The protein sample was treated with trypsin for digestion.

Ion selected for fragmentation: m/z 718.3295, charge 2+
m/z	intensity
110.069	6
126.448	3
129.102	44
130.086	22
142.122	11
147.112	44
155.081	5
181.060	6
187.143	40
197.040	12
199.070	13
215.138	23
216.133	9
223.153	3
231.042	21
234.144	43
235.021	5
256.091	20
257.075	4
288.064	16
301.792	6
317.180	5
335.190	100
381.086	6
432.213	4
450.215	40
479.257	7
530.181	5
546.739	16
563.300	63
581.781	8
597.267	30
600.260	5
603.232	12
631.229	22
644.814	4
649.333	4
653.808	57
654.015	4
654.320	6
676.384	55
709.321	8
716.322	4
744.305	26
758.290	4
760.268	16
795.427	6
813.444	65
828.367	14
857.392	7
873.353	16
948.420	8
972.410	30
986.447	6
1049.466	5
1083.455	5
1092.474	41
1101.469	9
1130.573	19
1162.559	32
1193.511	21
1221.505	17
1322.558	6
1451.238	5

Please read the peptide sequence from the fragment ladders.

The precursor ion at m/z 718.3295 carries charge 2+, so its neutral mass is 1434.644 Da.

y series read C-terminus first; origin at water plus a proton (19.018):
y1 147.112: +128.094 = K
y2 234.144: +87.032 = S
y3 335.190: +101.046 = T
y4 450.215: +115.025 = D
y5 563.300: +113.085 = L/I
y6 676.384: +113.084 = L/I
y7 813.444: +137.060 = H
y8 1221.505: +408.061 = C(+305.07)
y9 1322.558: +101.053 = T
From the last y ion to the whole peptide (MH+): 113.09 = L/I

b series, read from the N-terminus, starting from a proton (1.007):
b2 215.138: +214.131 = a gap, perhaps L/I + T
b? 760.268: +545.130 = an open gap
b? 873.353: +113.085 = L/I
b? 986.447: +113.094 = L/I
b? 1101.469: +115.022 = D
Last b ion to MH+ minus water: 316.17 = an open gap

The peptide matched here is ITC[Glutathione]HILDTSK; its mass is calculated as 1434.648 Da. Note that the steps do not separate L from I.

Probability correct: 90%
Peak assignments: Imm-H at 110.069, y1-H2O at 129.102, y1-NH3 at 130.086, y1 at 147.112, a2 at 187.143, b2 at 215.138, y2-H2O at 216.133, y2 at 234.144, y3-H2O at 317.180, y3 at 335.190, y4-H2O at 432.213, y4 at 450.215, internal HILD at 479.257, y5 at 563.300, y6 at 676.384, prec-H2O++ at 709.321, b4 at 760.268, y7-H2O at 795.427, y7 at 813.444, b5 at 873.353, b6 at 986.447, b7-H2O at 1083.455, b7 at 1101.469, y8 at 1221.505, y9 at 1322.558